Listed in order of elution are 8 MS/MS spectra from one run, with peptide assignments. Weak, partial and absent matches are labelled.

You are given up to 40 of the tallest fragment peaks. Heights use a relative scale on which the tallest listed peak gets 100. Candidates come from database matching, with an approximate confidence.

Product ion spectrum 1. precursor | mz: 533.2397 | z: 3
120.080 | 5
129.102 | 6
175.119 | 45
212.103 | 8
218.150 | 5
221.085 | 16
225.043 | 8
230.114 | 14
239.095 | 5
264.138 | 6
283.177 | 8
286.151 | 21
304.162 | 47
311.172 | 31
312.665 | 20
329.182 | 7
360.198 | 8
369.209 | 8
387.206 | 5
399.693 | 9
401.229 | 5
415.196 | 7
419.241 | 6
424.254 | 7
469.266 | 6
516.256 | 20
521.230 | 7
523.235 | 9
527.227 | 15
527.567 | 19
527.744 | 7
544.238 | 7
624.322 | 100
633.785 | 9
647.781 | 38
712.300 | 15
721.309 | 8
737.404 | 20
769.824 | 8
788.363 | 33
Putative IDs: not identified
Observed mass: 1596.697 Da

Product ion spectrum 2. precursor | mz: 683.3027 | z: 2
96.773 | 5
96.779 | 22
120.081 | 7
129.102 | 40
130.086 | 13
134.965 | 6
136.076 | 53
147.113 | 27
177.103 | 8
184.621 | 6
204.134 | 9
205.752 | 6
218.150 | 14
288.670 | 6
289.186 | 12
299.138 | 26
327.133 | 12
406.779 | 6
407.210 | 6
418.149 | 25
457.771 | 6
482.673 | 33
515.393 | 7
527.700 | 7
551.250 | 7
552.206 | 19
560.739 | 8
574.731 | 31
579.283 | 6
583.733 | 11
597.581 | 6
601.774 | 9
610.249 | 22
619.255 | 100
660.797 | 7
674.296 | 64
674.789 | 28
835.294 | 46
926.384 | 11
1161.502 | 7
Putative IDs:
1. YYLGNADEIAAK and a calcium ion in place of two protons (+37.947 Da), position not fixed by the fragments 90%
Observed mass: 1364.591 Da
Peak labels:
mz,ion
674.296,parent-H2O++
136.076,imm(Y)
835.294,b7
129.102,y1-H2O
674.789,parent-NH3++
147.113,y1
299.138,a2
218.150,y2
130.086,y1-NH3
289.186,y3
327.133,b2
926.384,y9
601.774,y11++

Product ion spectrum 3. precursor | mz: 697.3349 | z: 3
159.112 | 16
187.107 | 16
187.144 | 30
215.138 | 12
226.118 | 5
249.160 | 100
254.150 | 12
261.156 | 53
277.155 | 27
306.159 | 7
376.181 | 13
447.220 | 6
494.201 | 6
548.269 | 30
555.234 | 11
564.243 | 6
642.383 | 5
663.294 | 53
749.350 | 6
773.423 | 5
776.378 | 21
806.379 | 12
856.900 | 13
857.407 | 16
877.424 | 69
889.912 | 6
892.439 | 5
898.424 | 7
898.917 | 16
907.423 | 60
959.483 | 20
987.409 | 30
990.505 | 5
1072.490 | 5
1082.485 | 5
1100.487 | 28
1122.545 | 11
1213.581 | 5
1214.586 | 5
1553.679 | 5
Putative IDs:
1. LYTTNADGELITIDTADNK, carrying a sodium ion in place of a proton (+21.982 Da) at an undetermined site 90%
Observed mass: 2088.983 Da
Peak labels:
mz,ion
249.160,a2
877.424,y8
907.423,y17++
261.156,y2
663.294,y6
987.409,b9
187.144,internal-IT-CO
548.269,y5
1100.487,b10
277.155,b2
776.378,y7
898.917,y17-NH3++
857.407,y16++ M+1
856.900,y16++
376.181,y3
215.138,internal-IT
806.379,y15++
898.424,y17-H2O++
447.220,y4
749.350,y14++
1082.485,b10-H2O
1214.586,b11 M+1
990.505,y9
1072.490,a10
1213.581,b11

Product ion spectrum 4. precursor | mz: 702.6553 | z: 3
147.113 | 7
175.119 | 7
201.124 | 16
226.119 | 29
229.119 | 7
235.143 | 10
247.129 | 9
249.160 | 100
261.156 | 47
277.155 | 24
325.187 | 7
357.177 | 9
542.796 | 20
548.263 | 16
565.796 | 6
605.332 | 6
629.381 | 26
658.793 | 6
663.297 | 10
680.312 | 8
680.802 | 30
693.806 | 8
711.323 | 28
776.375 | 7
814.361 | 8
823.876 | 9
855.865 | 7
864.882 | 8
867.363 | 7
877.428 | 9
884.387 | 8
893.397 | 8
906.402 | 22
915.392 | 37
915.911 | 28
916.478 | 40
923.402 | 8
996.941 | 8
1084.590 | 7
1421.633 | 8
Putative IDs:
1. LYTTNADGELITIDTADNK + a calcium ion in place of two protons (+37.947 Da) (site open) 90%
Observed mass: 2104.944 Da
Peak labels:
mz,ion
249.160,a2
261.156,y2
277.155,b2
906.402,y17-H2O++
201.124,internal-ID-CO
548.263,y5
663.297,y6
877.428,y8
864.882,y16++
996.941,y18++
814.361,y15++
229.119,internal-ID
776.375,y7
147.113,y1

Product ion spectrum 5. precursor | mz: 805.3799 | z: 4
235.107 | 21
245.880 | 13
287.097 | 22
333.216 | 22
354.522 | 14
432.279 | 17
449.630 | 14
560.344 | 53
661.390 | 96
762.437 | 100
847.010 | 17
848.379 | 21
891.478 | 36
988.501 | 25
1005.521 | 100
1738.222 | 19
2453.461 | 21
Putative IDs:
1. GNDTDTYALKDTN[Deamidated]GNLYAADVNETTGAVSVK 70%
2. GNDTDTYALKDTNGN[Deamidated]LYAADVNETTGAVSVK 15%
Observed mass: 3217.490 Da
Peak labels for the first candidate:
mz,ion
762.437,y8
1005.521,y10
661.390,y7
560.344,y6
891.478,y9
988.501,y10-NH3
333.216,y3
287.097,b3
235.107,internal-YA
432.279,y4

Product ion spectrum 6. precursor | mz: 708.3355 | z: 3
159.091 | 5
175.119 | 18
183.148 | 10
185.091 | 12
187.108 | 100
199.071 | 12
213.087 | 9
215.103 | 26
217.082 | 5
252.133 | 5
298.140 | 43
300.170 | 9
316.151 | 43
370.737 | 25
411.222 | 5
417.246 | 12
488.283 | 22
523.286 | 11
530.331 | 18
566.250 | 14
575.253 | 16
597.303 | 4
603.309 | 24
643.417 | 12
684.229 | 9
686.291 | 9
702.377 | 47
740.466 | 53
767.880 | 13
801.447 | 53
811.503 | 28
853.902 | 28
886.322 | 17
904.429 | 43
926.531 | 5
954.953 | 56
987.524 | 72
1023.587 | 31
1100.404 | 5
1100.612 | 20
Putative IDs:
1. DVTTGDTLC[Carbamidomethyl]DPDAPIILER, carrying a sodium ion in place of a proton (+21.982 Da) at an undetermined site 90%
Observed mass: 2121.985 Da
Peak labels:
mz,ion
187.108,a2
954.953,y17++
740.466,y6
298.140,b3-H2O
904.429,y16++
316.151,b3
1023.587,y9
811.503,y7
853.902,y15++
215.103,b2
370.737,y6++
530.331,y4
175.119,y1
767.880,y13++
185.091,internal-PD-CO
643.417,y5
417.246,y3
199.071,internal-DT-H2O
213.087,internal-PD
217.082,internal-DT
926.531,y8

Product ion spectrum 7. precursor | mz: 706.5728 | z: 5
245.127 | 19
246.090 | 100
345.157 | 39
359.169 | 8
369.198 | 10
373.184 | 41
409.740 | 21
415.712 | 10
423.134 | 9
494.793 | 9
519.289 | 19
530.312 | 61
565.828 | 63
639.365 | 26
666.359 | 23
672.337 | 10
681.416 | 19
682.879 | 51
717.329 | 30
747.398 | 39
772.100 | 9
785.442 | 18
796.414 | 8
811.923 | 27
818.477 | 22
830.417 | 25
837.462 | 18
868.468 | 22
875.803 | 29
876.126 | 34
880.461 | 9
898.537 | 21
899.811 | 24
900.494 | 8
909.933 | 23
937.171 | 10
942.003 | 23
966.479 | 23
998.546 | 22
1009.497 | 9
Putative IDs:
1. MNVPFQLADSALDKLFLEESFAAGLHALKGHR with an M+3 precursor 99%
Bond coverage: 19 of 31; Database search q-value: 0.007; Observed mass: 3527.828 Da (M+3 peak); Residues the ladder does not order: M1-N2, P4-Q6, S10-K14, G24-L25, A27-K29, G30-R32
Peak labels:
mz,ion
246.090,b2
565.828,y11++
530.312,y10++
682.879,y13++
373.184,internal-PFQ
747.398,y14++
345.157,b3
717.329,b6
875.803,y24+++
811.923,y15++
639.365,y12++
830.417,b7
942.003,y17++
818.477,y7
998.546,y18++
868.468,y16++
409.740,y7++
681.416,y6
245.127,internal-PF
837.462,y23+++
672.337,internal-PFQLAD
937.171,y26+++
369.198,y3
494.793,y9++

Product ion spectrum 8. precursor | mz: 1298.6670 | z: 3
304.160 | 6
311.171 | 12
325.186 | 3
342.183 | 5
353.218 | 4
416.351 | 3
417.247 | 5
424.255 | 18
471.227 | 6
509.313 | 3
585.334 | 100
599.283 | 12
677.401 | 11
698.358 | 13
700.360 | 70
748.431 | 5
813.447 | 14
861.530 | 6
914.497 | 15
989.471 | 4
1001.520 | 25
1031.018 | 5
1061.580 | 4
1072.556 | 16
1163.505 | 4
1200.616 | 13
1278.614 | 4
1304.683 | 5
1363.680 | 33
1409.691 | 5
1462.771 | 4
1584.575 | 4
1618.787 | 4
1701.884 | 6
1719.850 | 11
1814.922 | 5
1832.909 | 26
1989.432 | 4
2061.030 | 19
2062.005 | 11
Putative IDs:
1. ALPAAPGVAIAEGWQDATLPLMEQVYQASTLDPALER with an M+1 precursor 99%
Bond coverage: 20 of 36; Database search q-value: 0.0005; Observed mass: 3892.979 Da (M+1 peak); Residues the ladder does not order: A1-A4, P6-V8, A11-E12, G13-W14, Q15-T18, P20-Q24, P33-A34, E36-R37
Peak labels:
mz,ion
585.334,y5
700.360,y6
1363.680,y12
1832.909,y16-H2O
1001.520,y9
2061.030,y18
424.255,b5
1072.556,y10
914.497,y8
813.447,y7
1200.616,y11
599.283,internal-PLMEQ
1719.850,b18
677.401,b8
304.160,y2
861.530,b10
471.227,internal-PLME
1701.884,b18-H2O
342.183,internal-PLM
748.431,b9
417.247,y3
1814.922,b19-H2O
1304.683,b14
1031.018,y18++
1061.580,b12
1462.771,y13
353.218,b4
325.186,internal-APGV

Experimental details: The study covers Escherichia coli and Bacillus subtilis subsp. subtilis 6051-HGW. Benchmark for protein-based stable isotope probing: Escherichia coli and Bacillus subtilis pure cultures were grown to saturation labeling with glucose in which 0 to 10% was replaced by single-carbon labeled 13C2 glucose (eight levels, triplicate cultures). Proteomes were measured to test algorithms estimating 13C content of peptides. Sample details: strain: K12; material: cells; medium: M9 minimal medium with glucose; treatment: glucose-2-13C labeling; dose: 0% 13C2 glucose (natural abundance). The digestion used trypsin. Instrument: Q Exactive Plus (fragmentation by HCD).